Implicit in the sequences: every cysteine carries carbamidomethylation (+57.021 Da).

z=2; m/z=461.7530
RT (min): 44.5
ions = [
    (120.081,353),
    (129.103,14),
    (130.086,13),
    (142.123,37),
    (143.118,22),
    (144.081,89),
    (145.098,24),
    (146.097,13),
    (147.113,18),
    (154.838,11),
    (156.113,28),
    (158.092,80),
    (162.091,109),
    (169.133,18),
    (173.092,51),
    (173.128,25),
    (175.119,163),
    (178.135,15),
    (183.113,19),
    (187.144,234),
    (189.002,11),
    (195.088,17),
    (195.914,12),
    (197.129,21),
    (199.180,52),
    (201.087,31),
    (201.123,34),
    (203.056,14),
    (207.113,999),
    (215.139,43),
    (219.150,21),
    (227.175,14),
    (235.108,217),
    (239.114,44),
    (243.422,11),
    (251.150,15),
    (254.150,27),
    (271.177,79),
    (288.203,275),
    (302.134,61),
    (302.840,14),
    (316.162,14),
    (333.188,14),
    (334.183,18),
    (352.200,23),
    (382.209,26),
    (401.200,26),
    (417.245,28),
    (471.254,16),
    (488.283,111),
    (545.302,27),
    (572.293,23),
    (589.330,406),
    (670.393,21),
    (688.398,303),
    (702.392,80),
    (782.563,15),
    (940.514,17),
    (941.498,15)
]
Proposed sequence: SFVTAEIR
Probability correct: 99%
Also possible: none
Mods: none | Elemental formula: C41H67N11O13 | Explained intensity: 74% | Bond coverage: 6 of 7 | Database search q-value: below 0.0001 | Source protein: Large ribosomal subunit protein uL15 (rplO, B4F1K3) | Species: Proteus mirabilis | Observed mass: 921.491 Da
Assigned peaks: 175.119 [y1 +R]; 288.203 [y2 +I]; 417.245 [y3 +E]; 488.283 [y4 +A]; 589.330 [y5 +T]; 688.398 [y6 +V]; 235.108 [b2 +SF]; 158.092 [y1-NH3]; 271.177 [y2-NH3]; 471.254 [y4-NH3]; 670.393 [y6-H2O]; 316.162 [b3-H2O]; 207.113 [a2]; 145.098 [TA-CO internal]; 173.092 [TA internal]; 173.128 [VT-CO internal]; 183.113 [VT-H2O internal]; 201.087 [AE internal]; 201.123 [VT internal]; 302.134 [TAE internal]; 401.200 [VTAE internal]; 120.081 [immonium F]

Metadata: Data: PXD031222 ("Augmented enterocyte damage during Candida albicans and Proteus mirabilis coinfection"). The study's record names Candida albicans and Proteus mirabilis HI4320. Enzymatic digestion was performed using trypsin. Instrument = Q Exactive HF.